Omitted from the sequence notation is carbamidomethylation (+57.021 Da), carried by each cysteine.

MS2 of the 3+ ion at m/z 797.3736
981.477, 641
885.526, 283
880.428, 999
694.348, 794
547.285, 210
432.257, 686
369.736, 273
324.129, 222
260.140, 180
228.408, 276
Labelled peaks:
ion	m/z
b3	324.129
y4	432.257
y5	547.285
y6	694.348
y7	880.428
y8	981.477
Candidate peptides: {"DAHLIDDASGIDWTWFDGISR": "fairly confident"}
Modifications: none | Formula: C107H152N28O35 | Intensity explained: 78%

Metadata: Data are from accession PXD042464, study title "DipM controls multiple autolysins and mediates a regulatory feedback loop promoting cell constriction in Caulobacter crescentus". This sample is of Caulobacter vibrioides origin. Conditions of this sample: strain: NA1000 derivative; material: cells; extract: anti-FLAG co-immunoprecipitation after formaldehyde crosslinking. Digestion was done with trypsin. The instrument in this experiment was Q Exactive Plus; ions were fragmented by HCD.